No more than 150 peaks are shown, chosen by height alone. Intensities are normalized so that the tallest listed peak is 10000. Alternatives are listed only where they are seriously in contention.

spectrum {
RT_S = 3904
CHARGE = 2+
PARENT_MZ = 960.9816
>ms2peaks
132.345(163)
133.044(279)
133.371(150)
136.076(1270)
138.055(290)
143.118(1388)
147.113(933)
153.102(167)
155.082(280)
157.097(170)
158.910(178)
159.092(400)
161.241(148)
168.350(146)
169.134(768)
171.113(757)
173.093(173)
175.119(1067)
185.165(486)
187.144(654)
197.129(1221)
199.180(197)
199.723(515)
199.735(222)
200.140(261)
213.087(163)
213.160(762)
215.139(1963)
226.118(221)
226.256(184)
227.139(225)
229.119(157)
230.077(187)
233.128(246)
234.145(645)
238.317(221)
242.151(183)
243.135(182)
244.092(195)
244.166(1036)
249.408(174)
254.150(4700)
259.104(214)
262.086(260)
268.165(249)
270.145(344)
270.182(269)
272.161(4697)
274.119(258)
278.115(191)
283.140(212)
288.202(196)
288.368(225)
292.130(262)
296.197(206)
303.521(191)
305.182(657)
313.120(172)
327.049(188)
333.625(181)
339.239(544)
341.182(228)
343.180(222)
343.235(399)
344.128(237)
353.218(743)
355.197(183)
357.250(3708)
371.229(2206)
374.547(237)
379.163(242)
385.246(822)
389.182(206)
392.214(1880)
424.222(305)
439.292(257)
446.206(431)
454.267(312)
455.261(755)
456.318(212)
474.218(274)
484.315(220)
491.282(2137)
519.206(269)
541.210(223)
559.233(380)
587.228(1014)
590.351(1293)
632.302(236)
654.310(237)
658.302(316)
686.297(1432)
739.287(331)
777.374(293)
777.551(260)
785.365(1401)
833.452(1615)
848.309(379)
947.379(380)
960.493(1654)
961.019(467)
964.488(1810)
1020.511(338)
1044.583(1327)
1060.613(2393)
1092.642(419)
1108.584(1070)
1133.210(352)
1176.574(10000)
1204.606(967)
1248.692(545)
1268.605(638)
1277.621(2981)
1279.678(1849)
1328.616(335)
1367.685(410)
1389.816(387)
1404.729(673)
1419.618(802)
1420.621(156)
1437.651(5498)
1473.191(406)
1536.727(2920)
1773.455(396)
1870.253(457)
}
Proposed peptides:
1. ITGIVC[Carbamidomethyl]TPDMGWVVSASK: near certain, 99%
Mods: carbamidomethylation on C6 | Monoisotopic mass: 1919.9485 Da | Intensity explained: 63% | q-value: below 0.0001 | Protein: Putative wd-repeat protein (A0A3Q0KGU6) | Protein positions: 118-135 | Protein's organism: Schistosoma mansoni | Precursor neutral mass: 1919.949 Da | Stretches of unproven order: I1-T2, P8-D9, G11-W12
Peak assignments:
- 133.044: immonium C(cam)
- 143.118: internal-GI-CO
- 147.113: y1
- 159.092: immonium W
- 171.113: internal-GI
- 185.165: internal-IV-CO
- 187.144: a2
- 197.129: b2-H2O
- 213.087: internal-PD
- 213.160: internal-IV
- 215.139: b2
- 234.145: y2
- 244.166: a3
- 254.150: b3-H2O
- 262.086: internal-C[Carbamidomethyl]T
- 270.182: internal-GIV
- 272.161: b3
- 305.182: y3
- 343.180: internal-GWV
- 344.128: internal-PDM
- 357.250: a4
- 371.229: internal-TGIV
- 385.246: b4
- 392.214: y4
- 456.318: a5
- 474.218: internal-MGWV
- 484.315: b5
- 491.282: y5
- 587.228: internal-PDMGW
- 590.351: y6
- 686.297: internal-PDMGWV
- 833.452: y8
- 964.488: y9
- 1176.574: y11
- 1277.621: y12
- 1437.651: y13
- 1536.727: y14

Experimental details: Material from Schistosoma mansoni was analysed. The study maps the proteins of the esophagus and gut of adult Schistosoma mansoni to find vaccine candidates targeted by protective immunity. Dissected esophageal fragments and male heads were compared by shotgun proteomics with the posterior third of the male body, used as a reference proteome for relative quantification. Sample details: material: esophageal fragment; time: adult, 45 days after mouse infection. Digestion protease: trypsin.